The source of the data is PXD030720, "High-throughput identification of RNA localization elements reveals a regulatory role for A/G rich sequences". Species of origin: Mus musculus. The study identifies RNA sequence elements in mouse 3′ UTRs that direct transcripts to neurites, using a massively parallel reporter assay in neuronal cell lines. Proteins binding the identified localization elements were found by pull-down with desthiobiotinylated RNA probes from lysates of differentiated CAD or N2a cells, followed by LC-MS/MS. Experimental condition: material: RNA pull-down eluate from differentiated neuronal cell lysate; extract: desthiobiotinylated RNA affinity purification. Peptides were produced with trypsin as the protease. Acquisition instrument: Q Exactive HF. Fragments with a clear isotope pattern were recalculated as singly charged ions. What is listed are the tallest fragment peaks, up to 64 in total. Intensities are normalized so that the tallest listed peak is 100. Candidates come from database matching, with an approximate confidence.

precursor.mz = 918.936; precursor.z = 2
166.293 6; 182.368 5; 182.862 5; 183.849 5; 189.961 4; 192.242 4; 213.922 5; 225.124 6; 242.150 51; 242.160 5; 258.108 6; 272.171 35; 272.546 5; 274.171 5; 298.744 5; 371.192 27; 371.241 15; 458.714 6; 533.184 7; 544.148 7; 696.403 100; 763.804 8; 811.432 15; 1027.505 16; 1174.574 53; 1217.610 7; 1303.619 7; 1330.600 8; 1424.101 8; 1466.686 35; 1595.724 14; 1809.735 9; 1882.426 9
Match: IQEYEFTDDPIDVPR
Reliability: confident, 99%
Elemental formula: C82H121N19O29
Intensity explained: 76%
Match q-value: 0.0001
Measured neutral mass: 1835.857 Da
Order not shown by the fragments: I1-Q2, T7-D8, P10-D12, P14-R15
Peaks accounted for: 225.124 [b2-NH3] | 242.150 [b2] | 258.108 [int. QE] | 272.171 [y2] | 371.192 [b3] | 371.241 [y3] | 696.403 [y6] | 811.432 [y7] | 1027.505 [y9] | 1174.574 [y10] | 1303.619 [y11] | 1466.686 [y12] | 1595.724 [y13]